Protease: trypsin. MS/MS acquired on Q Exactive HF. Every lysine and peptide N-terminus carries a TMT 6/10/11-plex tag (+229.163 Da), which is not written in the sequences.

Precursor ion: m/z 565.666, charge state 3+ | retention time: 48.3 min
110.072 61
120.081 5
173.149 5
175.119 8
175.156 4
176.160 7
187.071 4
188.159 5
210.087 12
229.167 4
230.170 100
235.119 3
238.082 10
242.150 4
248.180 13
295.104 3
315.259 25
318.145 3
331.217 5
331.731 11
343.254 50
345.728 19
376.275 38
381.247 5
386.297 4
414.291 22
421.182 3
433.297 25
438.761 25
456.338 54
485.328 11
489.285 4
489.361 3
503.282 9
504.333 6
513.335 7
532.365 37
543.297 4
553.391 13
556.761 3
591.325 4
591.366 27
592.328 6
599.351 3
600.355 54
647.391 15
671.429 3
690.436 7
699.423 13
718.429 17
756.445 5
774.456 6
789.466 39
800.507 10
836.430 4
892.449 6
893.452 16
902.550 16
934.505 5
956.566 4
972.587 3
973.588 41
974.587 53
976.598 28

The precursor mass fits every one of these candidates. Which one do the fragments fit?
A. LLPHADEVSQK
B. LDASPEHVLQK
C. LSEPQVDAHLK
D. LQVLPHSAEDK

Choice A, LLPHADEVSQK.

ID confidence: almost certain, 99%
Ion assignments: 110.072 -> immonium H, 230.170 -> tag ion, 315.259 -> a1, 343.254 -> b1, 345.728 -> b4^2, 376.275 -> y1, 381.247 -> b5^2, 421.182 -> int(PHAD), 438.761 -> b6^2, 456.338 -> b2, 503.282 -> b7^2, 504.333 -> y2, 553.391 -> b3, 591.366 -> y3, 934.505 -> y6